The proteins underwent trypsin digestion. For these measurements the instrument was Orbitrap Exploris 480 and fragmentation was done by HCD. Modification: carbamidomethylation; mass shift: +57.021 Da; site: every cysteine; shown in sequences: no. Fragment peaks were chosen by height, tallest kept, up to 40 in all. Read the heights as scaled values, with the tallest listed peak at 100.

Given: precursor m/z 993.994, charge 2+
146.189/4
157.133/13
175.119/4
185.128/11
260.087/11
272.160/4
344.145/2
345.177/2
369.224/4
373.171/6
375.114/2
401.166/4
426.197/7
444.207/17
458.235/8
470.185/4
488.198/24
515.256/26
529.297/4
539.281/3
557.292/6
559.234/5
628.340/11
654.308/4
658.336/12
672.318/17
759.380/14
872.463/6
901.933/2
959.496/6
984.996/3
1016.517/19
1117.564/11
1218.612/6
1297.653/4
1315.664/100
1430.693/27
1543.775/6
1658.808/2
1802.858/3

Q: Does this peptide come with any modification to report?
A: None.

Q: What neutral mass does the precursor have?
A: Computed: 1985.973 Da. Method: (m/z − 1.00728) × 2.

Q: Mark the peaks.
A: 157.133 = a2 | 175.119 = y1 | 185.128 = b2 | 260.087 = internal SGD | 272.160 = b3 | 344.145 = internal DLD | 373.171 = internal ISGD | 401.166 = internal GDLD | 426.197 = b5-H2O | 444.207 = b5 | 458.235 = y4 | 515.256 = y5 | 529.297 = a6 | 539.281 = b6-H2O | 557.292 = b6 | 628.340 = y6 | 654.308 = b7-H2O | 658.336 = y13^2+ | 672.318 = b7 | 759.380 = y7 | 872.463 = y8 | 901.933 = y18^2+ | 959.496 = y9 | 1016.517 = y10 | 1117.564 = y11 | 1218.612 = y12 | 1297.653 = y13-H2O | 1315.664 = y13 | 1430.693 = y14 | 1543.775 = y15 | 1658.808 = y16 | 1802.858 = y18

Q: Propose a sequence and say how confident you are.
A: AISGDLDPTTGSIMLGPGER
Probability: 99%

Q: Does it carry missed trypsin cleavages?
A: Missed cleavages: none.

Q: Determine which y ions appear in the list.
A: y1, y4, y5, y6, y7, y8, y9, y10, y11, y12, y13, y14, y15, y16 and y18.

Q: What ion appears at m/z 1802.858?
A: The ion y18 gives the peak at m/z 1802.858; it corresponds to the last 18 residues (SGDLDPTTGSIMLGPGER), charge 1+.